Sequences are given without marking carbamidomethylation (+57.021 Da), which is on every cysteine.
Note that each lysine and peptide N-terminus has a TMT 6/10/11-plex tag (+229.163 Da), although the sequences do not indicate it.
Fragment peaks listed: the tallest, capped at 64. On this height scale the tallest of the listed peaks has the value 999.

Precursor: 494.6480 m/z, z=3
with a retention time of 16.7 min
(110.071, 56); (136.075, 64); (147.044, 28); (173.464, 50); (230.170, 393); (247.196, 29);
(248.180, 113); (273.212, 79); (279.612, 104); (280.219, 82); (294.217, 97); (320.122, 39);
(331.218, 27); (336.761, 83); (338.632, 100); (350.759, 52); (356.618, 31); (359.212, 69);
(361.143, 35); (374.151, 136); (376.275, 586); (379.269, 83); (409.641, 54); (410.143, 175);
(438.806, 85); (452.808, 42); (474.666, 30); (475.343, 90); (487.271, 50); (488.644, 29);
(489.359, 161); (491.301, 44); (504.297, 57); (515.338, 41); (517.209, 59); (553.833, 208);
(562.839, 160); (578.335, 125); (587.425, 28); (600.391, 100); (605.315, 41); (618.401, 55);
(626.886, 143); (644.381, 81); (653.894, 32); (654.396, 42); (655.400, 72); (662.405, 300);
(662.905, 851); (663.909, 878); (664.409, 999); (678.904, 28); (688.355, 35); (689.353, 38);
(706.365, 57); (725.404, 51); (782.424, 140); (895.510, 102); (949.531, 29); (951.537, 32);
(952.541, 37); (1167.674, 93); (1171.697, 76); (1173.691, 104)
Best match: KLGFSDK (confidence 99%)
Mods: only the fixed ones | Formula: C60[13C]12H119N12[15N]3O17 | Explained intensity: 24% | Cleavages seen: 6 of 6 | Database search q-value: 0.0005 | Source protein: Carbamoyl phosphate synthase arginine-specific large chain, mitochondrial (CTHT_0009410, G0S0B3) | Protein's organism: Chaetomium thermophilum | Order not fixed by the main ion series: none
Peak labels:
(110.071, 56) "?"; (136.075, 64) "?"; (147.044, 28) "?"; (173.464, 50) "?"; (230.170, 393) "tag ion"; (247.196, 29) "?";
(248.180, 113) "?"; (273.212, 79) "?"; (279.612, 104) "?"; (280.219, 82) "?"; (294.217, 97) "b1++"; (320.122, 39) "?";
(331.218, 27) "?"; (336.761, 83) "?"; (338.632, 100) "?"; (350.759, 52) "b2++"; (356.618, 31) "?"; (359.212, 69) "?";
(361.143, 35) "?"; (374.151, 136) "?"; (376.275, 586) "y1"; (379.269, 83) "b3++"; (409.641, 54) "?"; (410.143, 175) "?";
(438.806, 85) "?"; (452.808, 42) "b4++"; (474.666, 30) "?"; (475.343, 90) "?"; (487.271, 50) "?"; (488.644, 29) "prec-H2O+++";
(489.359, 161) "?"; (491.301, 44) "y2"; (504.297, 57) "?"; (515.338, 41) "?"; (517.209, 59) "?"; (553.833, 208) "b6++";
(562.839, 160) "?"; (578.335, 125) "y3"; (587.425, 28) "b1"; (600.391, 100) "?"; (605.315, 41) "?"; (618.401, 55) "?";
(626.886, 143) "?"; (644.381, 81) "?"; (653.894, 32) "?"; (654.396, 42) "?"; (655.400, 72) "?"; (662.405, 300) "?";
(662.905, 851) "?"; (663.909, 878) "?"; (664.409, 999) "?"; (678.904, 28) "?"; (688.355, 35) "?"; (689.353, 38) "?";
(706.365, 57) "?"; (725.404, 51) "y4"; (782.424, 140) "y5"; (895.510, 102) "y6"; (949.531, 29) "?"; (951.537, 32) "?";
(952.541, 37) "?"; (1167.674, 93) "?"; (1171.697, 76) "?"; (1173.691, 104) "?"

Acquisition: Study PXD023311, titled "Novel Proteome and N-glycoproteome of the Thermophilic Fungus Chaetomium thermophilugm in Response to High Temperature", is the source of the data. Sample origin: Thermochaetoides thermophila. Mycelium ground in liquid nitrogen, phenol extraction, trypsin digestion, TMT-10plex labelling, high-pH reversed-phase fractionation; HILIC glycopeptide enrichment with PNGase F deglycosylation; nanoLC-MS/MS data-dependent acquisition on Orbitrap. Experimental condition: strain: CGMCC 3.17990; material: mycelium; medium: CCM medium; time: 3 days growth; temperature: 30, 50 and 55 °C mixed in one TMT set; fraction: 2. Digestion protease: trypsin. Precursors were fragmented using HCD; instrument: Q Exactive Plus.